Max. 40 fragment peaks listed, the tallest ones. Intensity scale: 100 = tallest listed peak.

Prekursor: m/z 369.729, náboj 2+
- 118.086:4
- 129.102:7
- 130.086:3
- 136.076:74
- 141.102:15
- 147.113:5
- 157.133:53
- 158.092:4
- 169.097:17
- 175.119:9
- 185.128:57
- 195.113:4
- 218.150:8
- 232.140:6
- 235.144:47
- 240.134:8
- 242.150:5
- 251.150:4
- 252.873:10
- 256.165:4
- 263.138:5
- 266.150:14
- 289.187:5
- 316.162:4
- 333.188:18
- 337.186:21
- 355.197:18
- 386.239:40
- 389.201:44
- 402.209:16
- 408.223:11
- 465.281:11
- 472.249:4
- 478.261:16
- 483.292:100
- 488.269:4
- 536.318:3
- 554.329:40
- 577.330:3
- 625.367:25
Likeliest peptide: LAAPPAAK
Assignment confidence: 99%
Modified residues: none | Elemental formula: C34H59N9O9 | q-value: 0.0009 | Protein's organism: Synechococcus elongatus
Annotated peaks:
- 118.086:4 [none]
- 129.102:7 [y1-H2O]
- 130.086:3 [y1-NH3]
- 136.076:74 [none]
- 141.102:15 [internal AP-CO]
- 147.113:5 [y1]
- 157.133:53 [a2]
- 158.092:4 [none]
- 169.097:17 [internal AP]
- 175.119:9 [none]
- 185.128:57 [b2]
- 195.113:4 [internal PP]
- 218.150:8 [y2]
- 232.140:6 [none]
- 235.144:47 [none]
- 240.134:8 [internal AAP]
- 242.150:5 [y5(2+)]
- 251.150:4 [none]
- 252.873:10 [none]
- 256.165:4 [b3]
- 263.138:5 [none]
- 266.150:14 [internal APP]
- 289.187:5 [y3]
- 316.162:4 [none]
- 333.188:18 [none]
- 337.186:21 [internal AAPP]
- 355.197:18 [none]
- 386.239:40 [y4]
- 389.201:44 [none]
- 402.209:16 [none]
- 408.223:11 [none]
- 465.281:11 [none]
- 472.249:4 [none]
- 478.261:16 [none]
- 483.292:100 [y5]
- 488.269:4 [none]
- 536.318:3 [none]
- 554.329:40 [y6]
- 577.330:3 [none]
- 625.367:25 [y7]

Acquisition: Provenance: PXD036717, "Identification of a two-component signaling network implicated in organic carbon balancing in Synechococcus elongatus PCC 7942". The sample material stems from Synechococcus elongatus PCC 7942 = FACHB-805. The protein sample was treated with trypsin for digestion. Recorded on Q Exactive. Peaks come from MaxQuant's processed lists, in which most multiply charged fragments are given as 1+.